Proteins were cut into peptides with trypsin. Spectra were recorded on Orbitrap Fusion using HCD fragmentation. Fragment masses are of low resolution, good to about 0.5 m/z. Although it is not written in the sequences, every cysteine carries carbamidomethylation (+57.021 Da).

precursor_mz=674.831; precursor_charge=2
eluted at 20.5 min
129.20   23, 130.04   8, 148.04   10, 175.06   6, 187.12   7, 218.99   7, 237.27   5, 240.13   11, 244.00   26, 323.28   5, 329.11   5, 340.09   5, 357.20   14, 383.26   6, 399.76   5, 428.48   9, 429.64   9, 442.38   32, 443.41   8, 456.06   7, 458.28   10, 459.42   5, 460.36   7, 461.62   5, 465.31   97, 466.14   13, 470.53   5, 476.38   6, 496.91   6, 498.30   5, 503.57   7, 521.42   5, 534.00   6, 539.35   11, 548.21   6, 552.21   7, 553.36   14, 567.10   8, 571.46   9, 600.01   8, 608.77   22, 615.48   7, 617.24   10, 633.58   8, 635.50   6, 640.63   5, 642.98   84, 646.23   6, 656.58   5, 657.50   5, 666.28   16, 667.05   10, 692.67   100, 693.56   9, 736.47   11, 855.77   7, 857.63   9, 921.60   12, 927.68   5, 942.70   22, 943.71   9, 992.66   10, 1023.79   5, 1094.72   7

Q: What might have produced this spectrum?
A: DQLAGKEM(ox)EVGR, 99%

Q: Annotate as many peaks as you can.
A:
- 175.06: y1 +R
- 460.36: y4 +EVG
- 736.47: y6 +EM(ox)
- 921.60: y8 +GK
- 992.66: y9 +A
- 496.91: y9++
- 553.36: y10++ +L
- 244.00: b2 +DQ
- 357.20: b3 +L
- 428.48: b4 +A
- 442.38: y4-H2O
- 666.28: precursor-H2O++
- 443.41: y4-H2O iso1

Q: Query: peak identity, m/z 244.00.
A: m/z 244.00 is b2: the first 2 residues (DQ), charge 1+.

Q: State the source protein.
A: Outer membrane protein assembly factor BamD (bamD, A0A2N9AQJ1), residues 178 to 189.